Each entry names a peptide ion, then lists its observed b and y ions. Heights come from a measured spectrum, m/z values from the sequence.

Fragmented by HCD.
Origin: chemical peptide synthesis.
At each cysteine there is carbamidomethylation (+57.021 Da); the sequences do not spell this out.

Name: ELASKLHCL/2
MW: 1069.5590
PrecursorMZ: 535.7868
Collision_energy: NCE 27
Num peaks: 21
132.10 1 y1
243.13 41 b2
292.13 62 y2
314.17 8 b3
335.69 2 y5^2
379.20 10 y6^2
390.22 2 b7^2
401.20 3 b4
414.72 51 y7^2
429.19 25 y3
470.24 62 b8^2
471.27 33 y8^2
529.30 3 b5
542.28 20 y4
642.38 6 b6
670.37 16 y5
757.40 48 y6
779.44 22 b7
828.44 100 y7
939.47 3 b8
941.52 3 y8

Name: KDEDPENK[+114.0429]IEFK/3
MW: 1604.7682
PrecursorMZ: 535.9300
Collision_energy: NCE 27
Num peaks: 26
147.11 13 y1
244.13 4 b2
293.13 1 b5^2
294.18 36 y2
357.65 2 b6^2
373.17 4 b3
389.73 6 y5^2
423.22 19 y3
446.75 9 y6^2
488.20 92 b4
535.74 14 b8^2
536.31 30 y4
559.80 100 y8^2
585.25 8 b5
592.28 3 b9^2
617.31 2 y9^2
656.80 4 b10^2
714.29 15 b6
730.34 2 b11^2
739.34 4 y11^2
778.45 11 y5
828.34 5 b7
892.49 19 y6
1021.53 3 y7
1070.47 2 b8
1118.58 1 y8

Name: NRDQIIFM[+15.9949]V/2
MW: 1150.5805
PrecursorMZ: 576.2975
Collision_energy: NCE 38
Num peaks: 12
118.09 6 y1
257.62 3 b4^2
265.12 35 y2
271.15 5 b2
314.16 6 b5^2
386.18 15 b3
412.19 10 y3
514.24 45 b4
627.32 100 b5
740.40 84 b6
887.47 54 b7
1034.51 5 b8

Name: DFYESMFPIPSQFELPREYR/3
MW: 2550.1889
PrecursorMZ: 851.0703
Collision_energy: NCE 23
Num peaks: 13
263.10 6 b2
426.17 5 b3
555.21 5 b4
642.24 5 b5
711.36 13 y11^2
773.28 8 b6
816.43 100 y13^2
889.96 47 y14^2
920.35 10 b7
955.49 14 y15^2
999.00 28 y16^2
1063.52 11 y17^2
1145.05 5 y18^2

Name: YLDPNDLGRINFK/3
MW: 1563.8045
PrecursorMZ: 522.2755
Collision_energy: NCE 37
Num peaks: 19
147.11 17 y1
277.15 13 b2
294.18 14 y2
392.18 5 b3
408.22 7 y3
424.26 8 y7^2
481.77 4 y8^2
521.31 4 y4
538.80 15 y9^2
579.30 10 b10^2
587.32 100 y10^2
636.32 8 b11^2
644.84 12 y11^2
677.41 3 y5
734.43 30 y6
847.51 35 y7
962.54 28 y8
1076.58 30 y9
1173.64 5 y10

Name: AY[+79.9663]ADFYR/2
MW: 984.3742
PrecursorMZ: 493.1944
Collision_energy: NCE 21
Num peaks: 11
175.12 9 y1
315.07 69 b2
338.18 16 y2
386.11 16 b3
485.25 23 y3
501.14 16 b4
600.28 29 y4
648.21 4 b5
671.31 100 y5
811.27 1 b6
914.34 28 y6

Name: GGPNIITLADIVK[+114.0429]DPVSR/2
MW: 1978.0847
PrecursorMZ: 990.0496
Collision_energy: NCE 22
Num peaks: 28
175.12 8 y1
262.15 10 y2
326.15 8 b4
439.23 46 b5
458.27 81 y4
552.31 56 b6
573.30 67 y5
653.36 26 b7
766.45 50 b8
770.94 3 y13^2
815.44 66 y6
827.48 8 y14^2
837.48 37 b9
914.51 68 y7
933.03 51 y16^2
952.51 29 b10
961.54 11 y17^2
1027.59 36 y8
1065.59 34 b11
1142.62 69 y9
1164.66 38 b12
1213.65 100 y10
1326.74 40 y11
1406.80 41 b13
1427.79 99 y12
1521.83 42 b14
1540.87 60 y13
1717.95 6 b16

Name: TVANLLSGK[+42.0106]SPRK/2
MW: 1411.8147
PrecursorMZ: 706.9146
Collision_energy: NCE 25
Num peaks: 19
147.11 6 y1
201.12 27 b2
272.16 6 b3
386.20 15 b4
400.27 19 y3
487.30 22 y4
499.29 23 b5
571.34 28 y10^2
606.86 86 y11^2
612.37 5 b6
656.39 12 y12^2
657.40 4 y5
699.40 7 b7
714.43 47 y6
801.46 100 y7
914.54 80 y8
1027.63 22 y9
1141.67 15 y10
1212.71 30 y11

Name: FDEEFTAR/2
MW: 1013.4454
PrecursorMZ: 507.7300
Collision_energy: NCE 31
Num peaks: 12
175.12 18 y1
246.16 9 y2
247.64 1 y4^2
263.10 47 b2
312.16 2 y5^2
347.20 24 y3
392.15 9 b3
494.27 64 y4
521.19 4 b4
623.31 52 y5
752.36 100 y6
867.38 93 y7

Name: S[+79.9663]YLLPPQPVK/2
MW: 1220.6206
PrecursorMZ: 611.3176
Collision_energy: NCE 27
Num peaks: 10
147.11 7 y1
331.07 8 b2
333.20 5 y6^2
343.23 6 y3
444.15 50 b3
557.24 3 b4
568.35 3 y5
665.40 100 y6
778.48 32 y7
891.57 5 y8

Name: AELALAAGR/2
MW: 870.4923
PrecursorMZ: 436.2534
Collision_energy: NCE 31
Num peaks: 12
175.12 12 y1
201.09 83 b2
232.14 6 y2
244.15 3 y5^2
303.18 20 y3
314.17 32 b3
374.21 64 y4
385.21 9 b4
487.30 82 y5
558.34 100 y6
671.42 75 y7
800.46 3 y8